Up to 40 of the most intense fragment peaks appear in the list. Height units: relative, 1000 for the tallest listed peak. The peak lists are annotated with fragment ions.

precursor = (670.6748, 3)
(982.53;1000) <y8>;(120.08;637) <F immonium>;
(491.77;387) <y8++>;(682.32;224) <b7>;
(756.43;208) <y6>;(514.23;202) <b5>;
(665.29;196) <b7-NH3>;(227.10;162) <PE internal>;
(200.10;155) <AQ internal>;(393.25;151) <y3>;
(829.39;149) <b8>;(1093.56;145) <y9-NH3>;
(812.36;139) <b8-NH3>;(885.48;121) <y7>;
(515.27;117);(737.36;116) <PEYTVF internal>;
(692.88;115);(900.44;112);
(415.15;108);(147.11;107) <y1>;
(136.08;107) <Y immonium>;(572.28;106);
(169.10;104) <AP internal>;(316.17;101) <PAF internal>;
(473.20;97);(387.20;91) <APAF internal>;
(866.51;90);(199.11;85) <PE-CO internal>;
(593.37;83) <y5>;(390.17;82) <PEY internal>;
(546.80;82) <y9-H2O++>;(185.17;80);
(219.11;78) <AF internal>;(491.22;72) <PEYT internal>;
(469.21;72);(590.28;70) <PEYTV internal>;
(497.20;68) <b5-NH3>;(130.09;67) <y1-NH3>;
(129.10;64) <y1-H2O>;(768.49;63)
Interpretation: VNDNAPAFAQPEYTVFVK, probability 0.99
PTMs: none
Elemental formula: C93H136N22O28
Calculated monoisotopic mass: 2008.9894 Da
Error: +6.5 ppm
Explained intensity: 85%
Backbone bonds with an ion: 9 of 17
Order not shown by the fragments: V1-A5, P6-A7, A9-Q10, T14-V15, F16-V17

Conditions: Source organism: Homo sapiens. Acquired with HCD fragmentation.